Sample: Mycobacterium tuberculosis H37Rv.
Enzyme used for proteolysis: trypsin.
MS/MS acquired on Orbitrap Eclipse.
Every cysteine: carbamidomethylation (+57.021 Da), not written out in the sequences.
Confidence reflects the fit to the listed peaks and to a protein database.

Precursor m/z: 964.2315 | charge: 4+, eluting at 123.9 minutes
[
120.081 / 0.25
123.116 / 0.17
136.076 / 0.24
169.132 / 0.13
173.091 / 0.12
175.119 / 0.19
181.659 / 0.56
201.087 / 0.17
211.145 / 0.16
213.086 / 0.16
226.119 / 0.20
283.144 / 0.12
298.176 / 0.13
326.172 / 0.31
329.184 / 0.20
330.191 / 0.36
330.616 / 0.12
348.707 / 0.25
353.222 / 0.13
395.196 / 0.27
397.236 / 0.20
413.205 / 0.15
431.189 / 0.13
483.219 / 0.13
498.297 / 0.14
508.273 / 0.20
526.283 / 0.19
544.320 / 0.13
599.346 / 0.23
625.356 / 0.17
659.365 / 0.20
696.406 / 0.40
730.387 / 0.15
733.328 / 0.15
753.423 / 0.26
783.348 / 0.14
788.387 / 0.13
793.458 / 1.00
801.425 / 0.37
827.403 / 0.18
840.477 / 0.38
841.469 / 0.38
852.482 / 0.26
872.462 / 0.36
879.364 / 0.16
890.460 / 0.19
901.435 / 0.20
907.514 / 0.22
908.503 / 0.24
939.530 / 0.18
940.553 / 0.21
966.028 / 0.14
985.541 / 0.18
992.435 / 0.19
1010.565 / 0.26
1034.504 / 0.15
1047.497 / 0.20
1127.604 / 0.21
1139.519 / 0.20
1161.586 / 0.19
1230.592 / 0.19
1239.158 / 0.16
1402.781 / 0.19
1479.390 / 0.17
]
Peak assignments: y1 +R = 175.119, y5 = 599.346, y6 +P = 696.406, y6 2+ = 348.707, y7 +P = 793.458, y7 2+ = 397.236, y8 +N = 907.514, b2 +AE = 201.087, b8 = 879.364, b9 +L = 992.435, b10 +F = 1139.519, y8-NH3 = 890.460, a2 = 173.091, internal PEV = 326.172, imm F = 120.081, imm Y = 136.076
Best candidate: AEGVACYQLFISGLLDVTDNVDHATASVNPPPEVVR - 0.90
Modified residues: only the fixed ones
Monoisotopic mass: 3852.8993 Da
Mass error: -0.6 ppm
Explained intensity: 31%
Precursor neutral mass: 3852.897 Da
Order not shown by the fragments: A1-E2, G3-Q8, I11-V28, P32-V35